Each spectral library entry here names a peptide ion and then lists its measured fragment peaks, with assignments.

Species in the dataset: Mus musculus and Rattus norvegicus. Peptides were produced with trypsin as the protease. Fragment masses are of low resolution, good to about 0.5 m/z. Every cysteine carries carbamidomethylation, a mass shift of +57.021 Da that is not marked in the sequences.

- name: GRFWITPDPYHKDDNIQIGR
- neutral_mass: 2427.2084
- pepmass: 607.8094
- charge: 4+
Mass;rel_int;annotation
213.1;5;
345.1;11;
358.5;5;
367.4;23;
381.4;11;b6++
435.7;5;
455.4;5;
473.3;34;y4+
474.5;8;y4+ iso1
478.5;7;
480.5;6;
484.4;7;
486.0;62;y12+++
486.6;10;
492.4;6;
524.6;5;
530.1;10;y9++
536.0;6;
547.2;13;b4+
550.9;11;
555.5;6;
556.8;100;y14+++
562.2;5;
568.2;5;
572.6;6;
573.3;6;
575.7;6;
579.4;6;
580.6;5;
581.7;24;
643.5;12;
646.8;5;
647.6;6;
648.5;8;
652.8;5;
660.4;19;b5+
661.4;8;b5+ iso1
680.2;12;y11++
685.8;7;
689.4;6;
695.6;7;
700.7;5;
714.2;5;
717.5;7;
718.6;5;
719.7;6;
720.7;5;
726.5;5;
728.6;88;y12++
729.4;22;
743.6;7;
761.5;43;b6+
762.4;18;b6+ iso1
786.2;16;y13++
819.5;8;
834.7;95;y14++
835.5;22;
865.5;5;
884.9;7;
885.8;7;
904.6;5;
922.6;5;
973.6;12;b8+
974.5;7;b8+ iso1
Confidence: 0.99

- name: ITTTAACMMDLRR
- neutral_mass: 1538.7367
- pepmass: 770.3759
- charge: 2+
Mass;rel_int;annotation
288.1;18;a3+
384.2;29;
426.2;14;y3-H2O+
427.2;25;y3-NH3+
444.3;93;y3+
538.0;16;
541.5;28;
542.3;16;
559.3;17;y4+ or b6+
562.3;22;y9++
612.9;15;y10++
649.7;16;
654.4;27;
656.3;16;
663.3;17;y11++
666.6;14;
670.2;18;
673.3;29;y5-NH3+
683.2;20;
686.2;21;
687.3;16;
691.6;24;
693.0;51;
696.3;14;
701.2;24;b7-H2O+
704.7;35;
708.7;17;
710.7;15;
712.4;16;
713.9;57;y12++
715.9;17;
716.7;19;
717.8;33;
718.8;21;
720.8;14;
724.7;66;
730.1;39;
731.0;24;
734.7;33;
735.6;20;
736.9;23;
738.0;30;
739.3;76;
741.3;25;
743.5;60;
804.4;36;
807.3;15;
821.4;15;y6+
873.1;15;
895.3;19;
921.3;30;
963.5;22;b9-H2O+ or y7-H2O+
964.5;75;
981.6;17;y7+ or b9+
992.6;21;
1034.6;15;y8-H2O+
1035.4;100;
1052.2;23;y8+
1096.4;21;b10+
1106.5;44;
1207.5;18;y10-NH3+
1308.7;21;y11-NH3+
1365.7;54;b12+
1383.7;21;
Confidence: 0.99

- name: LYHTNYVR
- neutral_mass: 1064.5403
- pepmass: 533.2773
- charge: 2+
Mass;rel_int;annotation
175.1;2;y1+
239.1;3;
249.1;7;a2+
274.2;1;y2+
277.1;1;
301.2;3;
370.2;1;
373.2;1;
377.7;3;
379.2;1;
386.2;100;a3+
395.2;74;y6++
396.2;8;
414.2;17;b3+
437.3;4;y3+
459.2;2;
467.7;17;y7-H2O++
471.2;1;
475.9;1;
476.8;13;y7++
479.6;1;
480.7;2;
481.7;3;
487.5;2;
492.3;1;
497.4;2;
498.4;1;
506.7;14;
551.3;19;y4+
597.3;1;
609.5;1;
629.4;1;
634.4;4;y5-H2O+
635.5;1;y5-H2O+ iso1
652.4;51;y5+
653.4;1;y5+ iso1
662.4;9;
691.2;2;
712.7;1;
731.4;1;
771.4;7;y6-H2O+
774.4;1;
789.4;24;y6+
790.0;2;
792.5;1;
873.4;1;
891.4;3;b7+
Confidence: 0.99

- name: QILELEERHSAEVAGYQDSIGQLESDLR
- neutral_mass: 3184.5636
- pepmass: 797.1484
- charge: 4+
Mass;rel_int;annotation
288.1;10;y2+
619.2;63;y5+
690.3;16;
704.8;11;
707.5;31;
713.3;36;
714.0;16;
719.4;31;b19+++
732.2;40;y6+
735.7;20;
738.4;10;
739.4;11;
741.7;14;
744.7;20;
747.7;10;
748.5;10;
750.7;15;
751.5;22;
752.6;12;
754.3;12;
756.6;19;
757.4;29;
758.6;12;
759.6;11;
762.2;59;y13++
767.7;16;
768.5;11;
769.7;12;
770.6;31;
803.4;11;b14++
806.9;10;
812.9;10;
818.9;15;b22+++
823.3;28;
850.8;19;
856.5;47;b23+++
860.6;14;
874.2;10;
875.4;10;
879.6;11;
893.7;14;
899.5;17;
904.8;12;
908.6;12;
912.7;13;
913.6;27;b16++
917.3;100;y8+
918.2;26;y8+ iso1
925.7;35;
926.4;11;
928.6;12;b25+++
967.0;17;y18-H2O++ or b26+++
978.2;11;
995.4;16;
1004.7;18;
1013.2;13;
1035.0;27;b18++
1061.1;26;
1069.6;94;b19-H2O++
1078.5;14;b19++
1079.2;23;
1135.2;20;b20++
1219.0;11;
1227.6;19;b22++
Confidence: 0.99